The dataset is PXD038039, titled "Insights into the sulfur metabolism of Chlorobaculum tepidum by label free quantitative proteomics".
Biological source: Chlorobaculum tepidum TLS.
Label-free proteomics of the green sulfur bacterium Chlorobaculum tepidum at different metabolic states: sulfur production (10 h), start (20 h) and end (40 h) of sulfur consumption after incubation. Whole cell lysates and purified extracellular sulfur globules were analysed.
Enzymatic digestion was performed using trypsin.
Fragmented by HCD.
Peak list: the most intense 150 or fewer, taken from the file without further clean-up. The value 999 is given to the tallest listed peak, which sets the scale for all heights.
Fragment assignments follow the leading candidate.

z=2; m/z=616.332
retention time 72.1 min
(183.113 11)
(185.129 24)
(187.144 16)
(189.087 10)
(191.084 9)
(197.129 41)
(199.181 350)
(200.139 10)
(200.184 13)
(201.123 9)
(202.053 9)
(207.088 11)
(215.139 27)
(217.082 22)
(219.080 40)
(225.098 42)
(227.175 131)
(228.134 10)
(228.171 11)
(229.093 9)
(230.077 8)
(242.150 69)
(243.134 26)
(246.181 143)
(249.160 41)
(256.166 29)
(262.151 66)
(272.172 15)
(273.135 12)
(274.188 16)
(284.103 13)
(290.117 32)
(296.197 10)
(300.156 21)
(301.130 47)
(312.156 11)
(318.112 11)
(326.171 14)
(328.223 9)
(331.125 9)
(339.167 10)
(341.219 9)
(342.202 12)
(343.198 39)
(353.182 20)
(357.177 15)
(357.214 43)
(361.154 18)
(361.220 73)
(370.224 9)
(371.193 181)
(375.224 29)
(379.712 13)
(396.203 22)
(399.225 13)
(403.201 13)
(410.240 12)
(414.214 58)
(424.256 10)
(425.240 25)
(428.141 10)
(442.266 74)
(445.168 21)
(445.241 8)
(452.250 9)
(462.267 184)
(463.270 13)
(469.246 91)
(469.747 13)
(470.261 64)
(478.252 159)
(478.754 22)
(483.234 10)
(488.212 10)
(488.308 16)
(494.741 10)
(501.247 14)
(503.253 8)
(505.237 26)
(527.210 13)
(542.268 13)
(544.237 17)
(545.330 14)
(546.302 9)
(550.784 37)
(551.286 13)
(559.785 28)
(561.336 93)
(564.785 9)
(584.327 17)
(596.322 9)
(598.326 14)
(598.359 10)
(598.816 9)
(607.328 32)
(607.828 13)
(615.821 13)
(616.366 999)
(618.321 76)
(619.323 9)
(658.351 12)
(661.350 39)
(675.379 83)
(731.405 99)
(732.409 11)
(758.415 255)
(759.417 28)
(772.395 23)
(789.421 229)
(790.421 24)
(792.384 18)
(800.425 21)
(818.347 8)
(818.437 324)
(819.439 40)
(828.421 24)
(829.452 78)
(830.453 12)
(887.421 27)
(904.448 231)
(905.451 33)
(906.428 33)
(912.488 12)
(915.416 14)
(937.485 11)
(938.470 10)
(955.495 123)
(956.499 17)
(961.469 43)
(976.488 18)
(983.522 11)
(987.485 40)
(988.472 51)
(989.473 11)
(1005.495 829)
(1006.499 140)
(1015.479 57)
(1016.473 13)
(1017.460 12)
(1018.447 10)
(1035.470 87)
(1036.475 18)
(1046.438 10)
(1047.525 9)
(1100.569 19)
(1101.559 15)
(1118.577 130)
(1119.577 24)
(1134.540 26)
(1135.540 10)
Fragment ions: 1005.495 is y9 | 199.181 is a2 | 904.448 is y8 | 789.421 is y7 | 462.267 is y4 | 1006.499 is y9 isotope | 227.175 is b2 | 1118.577 is y10 | 561.336 is y5 | 675.379 is y6 | 361.220 is y3 | 988.472 is y9-NH3 | 197.129 is int. LT-H2O | 987.485 is y9-H2O | 550.784 is y10-H2O²⁺ | 905.451 is y8 isotope | 607.328 is prec-H2O²⁺ | 887.421 is y8-NH3 | 215.139 is int. LT | 425.240 is b4-H2O | 790.421 is y7 isotope | 1119.577 is y10 isotope | 772.395 is y7-NH3 | 217.082 is int. TD | 445.168 is int. TDNN | 1100.569 is y10-H2O | 274.188 is y2 | 187.144 is int. LT-CO | 1101.559 is y10-NH3 | 607.828 is prec-H2O²⁺ isotope | 200.184 is a2 isotope | 551.286 is y10-H2O²⁺ isotope | 463.270 is y4 isotope | 658.351 is y6-NH3 | 183.113 is int. VT-H2O | 989.473 is y9-NH3 isotope | 494.741 is y9-NH3²⁺ | 189.087 is int. TS | 229.093 is int. NN | 328.223 is b3 | 201.123 is int. VT | 331.125 is int. TDN | 445.241 is y4-NH3 | 230.077 is int. DN | 503.253 is y9²⁺
Match: ILTDNNVTSVR
Reliability: fairly high, 90%
Monoisotopic mass: 1230.6568 Da; Matched intensity: 41%; Backbone bonds with an ion: 9 of 10; From protein: arsenite-transporting ATPase (CT2070, Q8KAT5); Location: 204-214; Organism: Chlorobaculum tepidum; Order not fixed by the main ion series: V10-R11